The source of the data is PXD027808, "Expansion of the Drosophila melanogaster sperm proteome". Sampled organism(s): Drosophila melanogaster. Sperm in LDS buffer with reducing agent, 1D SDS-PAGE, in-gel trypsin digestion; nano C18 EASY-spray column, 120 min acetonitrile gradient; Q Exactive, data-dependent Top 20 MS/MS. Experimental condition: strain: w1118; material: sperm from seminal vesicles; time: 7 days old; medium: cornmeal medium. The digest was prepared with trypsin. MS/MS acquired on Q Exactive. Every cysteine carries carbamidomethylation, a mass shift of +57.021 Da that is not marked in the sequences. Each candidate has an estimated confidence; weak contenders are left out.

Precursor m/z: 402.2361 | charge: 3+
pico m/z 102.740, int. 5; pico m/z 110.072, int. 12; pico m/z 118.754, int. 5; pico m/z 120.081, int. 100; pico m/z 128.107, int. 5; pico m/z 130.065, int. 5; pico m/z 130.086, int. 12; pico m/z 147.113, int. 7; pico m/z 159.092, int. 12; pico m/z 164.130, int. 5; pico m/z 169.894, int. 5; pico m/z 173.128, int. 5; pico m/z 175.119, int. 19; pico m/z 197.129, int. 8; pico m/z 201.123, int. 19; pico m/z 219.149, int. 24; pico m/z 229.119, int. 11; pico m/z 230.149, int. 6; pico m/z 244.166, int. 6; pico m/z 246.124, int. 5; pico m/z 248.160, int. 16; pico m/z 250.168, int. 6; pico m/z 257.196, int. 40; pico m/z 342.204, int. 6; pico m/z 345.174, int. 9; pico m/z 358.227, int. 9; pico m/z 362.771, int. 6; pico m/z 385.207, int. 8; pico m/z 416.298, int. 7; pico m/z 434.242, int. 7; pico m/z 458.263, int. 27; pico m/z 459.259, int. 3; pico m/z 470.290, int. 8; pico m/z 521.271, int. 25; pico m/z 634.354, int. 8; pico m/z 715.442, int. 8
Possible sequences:
- TKDILLSWTK, 99%
PTMs: none; Molecular formula: C56H93N13O16; Mass error: +0.1 ppm; Share of listed intensity explained: 29%; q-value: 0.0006; Measured neutral mass: 1203.686 Da; Order not fixed by the main ion series: T1-K2
Assigned peaks: 147.113 -> y1; 248.160 -> y2; 434.242 -> y3; 521.271 -> y4; 634.354 -> y5; 230.149 -> b2; 345.174 -> b3; 458.263 -> b4; 130.086 -> y1-17; 342.204 -> int DIL; 159.092 -> immonium W